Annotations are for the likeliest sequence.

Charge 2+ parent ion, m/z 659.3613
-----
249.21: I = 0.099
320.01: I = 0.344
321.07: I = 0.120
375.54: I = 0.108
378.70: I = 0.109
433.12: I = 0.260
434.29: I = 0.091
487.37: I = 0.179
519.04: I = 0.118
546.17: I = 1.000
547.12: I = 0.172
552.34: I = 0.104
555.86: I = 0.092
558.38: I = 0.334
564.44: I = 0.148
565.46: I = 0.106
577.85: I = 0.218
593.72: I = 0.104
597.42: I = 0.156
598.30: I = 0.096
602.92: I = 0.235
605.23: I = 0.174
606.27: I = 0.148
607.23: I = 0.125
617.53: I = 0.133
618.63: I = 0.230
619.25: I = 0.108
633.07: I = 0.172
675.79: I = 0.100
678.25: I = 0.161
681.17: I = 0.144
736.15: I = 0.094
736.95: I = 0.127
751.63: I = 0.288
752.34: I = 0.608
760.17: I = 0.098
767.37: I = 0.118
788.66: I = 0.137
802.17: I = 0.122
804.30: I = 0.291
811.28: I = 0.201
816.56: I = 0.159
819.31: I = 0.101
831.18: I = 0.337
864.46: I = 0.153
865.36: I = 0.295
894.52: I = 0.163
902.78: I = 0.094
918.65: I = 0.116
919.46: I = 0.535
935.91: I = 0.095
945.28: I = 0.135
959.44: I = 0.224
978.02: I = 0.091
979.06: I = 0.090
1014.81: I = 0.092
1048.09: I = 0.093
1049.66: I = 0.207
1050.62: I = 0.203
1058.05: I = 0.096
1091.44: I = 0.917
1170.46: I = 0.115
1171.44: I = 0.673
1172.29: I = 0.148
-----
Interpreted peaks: 487.37 = y4 | 546.17 = y9++ | 558.38 = y5 | 602.92 = y10++ | 760.17 = b6 | 804.30 = y7 | 831.18 = b7 | 919.46 = y8 | 959.44 = b8 | 1091.44 = y9 | 1171.44 = b10 | 1172.29 = b10 M+1
First choice: LID[+57.0215]DM[+15.9949]VAQVLK [0.80]; or LIDD[+57.0215]M[+15.9949]VAQVLK [0.10]
Source protein: Isocitrate dehydrogenase [NADP], mitochondrial (Idh2, P54071)
Residues: 289-299
Taxon: Mus musculus
Precursor neutral mass: 1316.708 Da

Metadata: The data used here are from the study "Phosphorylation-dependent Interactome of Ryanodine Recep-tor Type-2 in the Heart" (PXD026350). In terms of species, the sample is from Mus musculus. The study maps proteins that bind the cardiac ryanodine receptor RyR2 in mouse ventricles and asks how phosphorylation at serine 2814 changes these interactions. Wild-type ventricular lysates were pulled down with anti-RyR2 antibody, IgG isotype control or beads only. Parallel anti-RyR2 pull-downs were done from wild-type, S2814A (non-phosphorylatable) and S2814D (phosphomimetic) knock-in mice. Experimental condition: material: heart ventricle lysate. Proteolytic enzyme: trypsin. Spectra from LTQ Orbitrap Discovery, fragmentation method CID. The fragment scans are low resolution (about ±0.5 m/z).